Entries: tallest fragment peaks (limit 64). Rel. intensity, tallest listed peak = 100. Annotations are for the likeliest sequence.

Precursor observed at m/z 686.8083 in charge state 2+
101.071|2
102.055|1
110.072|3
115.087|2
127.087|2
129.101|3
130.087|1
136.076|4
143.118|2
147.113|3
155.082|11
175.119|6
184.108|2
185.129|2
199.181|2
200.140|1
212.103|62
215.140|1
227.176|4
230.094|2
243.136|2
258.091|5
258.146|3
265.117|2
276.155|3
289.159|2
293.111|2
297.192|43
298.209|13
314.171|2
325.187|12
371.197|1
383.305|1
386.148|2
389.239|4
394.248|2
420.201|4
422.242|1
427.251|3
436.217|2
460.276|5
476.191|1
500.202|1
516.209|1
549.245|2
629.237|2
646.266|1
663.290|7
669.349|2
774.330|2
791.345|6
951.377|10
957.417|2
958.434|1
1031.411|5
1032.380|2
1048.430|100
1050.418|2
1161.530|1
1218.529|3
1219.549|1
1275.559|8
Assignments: y1 +R = 175.119, y2 +N = 289.159, y3 +M = 420.201, y4 +E = 549.245, y5 +N = 663.290, y6 +Q = 791.345, y7 +C[Carbamidomethyl] = 951.377, y7++ = 476.191, y8 +P = 1048.430, y10 +GL = 1218.529, y11 +G = 1275.559, b2 +PG = 155.082, b3 +G = 212.103, b4 +L = 325.187, b5 +P = 422.242, y5-NH3 = 646.266, y8-NH3 = 1031.411, y8-NH3++ = 516.209, a2 = 127.087, a3 = 184.108, a4 = 297.192, a5 = 394.248, internal PC[Carbamidomethyl]-CO = 230.094, internal PC[Carbamidomethyl] = 258.091, internal PC[Carbamidomethyl]Q = 386.148, internal PC[Carbamidomethyl]QNE = 629.237, immonium Q = 101.071, immonium E = 102.055
ID: PGGLPC[Carbamidomethyl]QNEMNR (prob. 99%)
Mods: carbamidomethylation on C6; Chemical formula: C54H89N19O19S2; Calculated mass: 1371.6024 Da; Share of listed intensity explained: 79%; Bond coverage: 11 of 11; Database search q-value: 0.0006; Protein's organism: Rattus norvegicus

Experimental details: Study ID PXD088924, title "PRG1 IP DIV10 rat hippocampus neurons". The sample derives from Rattus norvegicus. Recorded for this sample: material: primary hippocampal neurons, immunoprecipitate; time: 10 days in vitro. Proteolysis: trypsin. The peptides were measured on Q Exactive HF-X. Where isotope peaks gave a fragment's charge, it was converted to its singly charged m/z.